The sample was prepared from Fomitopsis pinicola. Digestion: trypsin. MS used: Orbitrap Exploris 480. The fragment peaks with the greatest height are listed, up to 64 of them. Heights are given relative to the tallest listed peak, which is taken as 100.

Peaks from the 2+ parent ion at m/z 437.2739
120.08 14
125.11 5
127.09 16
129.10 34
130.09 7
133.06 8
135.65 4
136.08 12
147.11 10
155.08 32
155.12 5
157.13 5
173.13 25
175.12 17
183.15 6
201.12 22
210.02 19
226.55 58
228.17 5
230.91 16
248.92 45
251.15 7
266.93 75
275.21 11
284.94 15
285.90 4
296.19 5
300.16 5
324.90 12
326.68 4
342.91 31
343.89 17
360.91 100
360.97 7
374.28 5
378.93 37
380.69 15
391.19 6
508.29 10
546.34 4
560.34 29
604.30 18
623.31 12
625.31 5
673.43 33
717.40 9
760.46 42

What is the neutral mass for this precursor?
With 1.00728 as the proton mass, (m/z − 1.00728) × 2 = 872.533 Da.

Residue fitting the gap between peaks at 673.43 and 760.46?
The match is serine (S): gap 87.03, residue mass 87.03.

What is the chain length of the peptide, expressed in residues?
8 residues in total.

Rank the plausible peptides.
LSLGEVKK - secure, 99%

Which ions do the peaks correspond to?
147.11 y1
275.21 y2
560.34 y5
673.43 y6
760.46 y7
201.12 b2
129.10 y1-H2O
130.09 y1-NH3
296.19 b3-H2O
173.13 a2

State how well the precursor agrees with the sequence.
The calculated m/z equals 437.2738; accordingly, the error equals +0.1 ppm.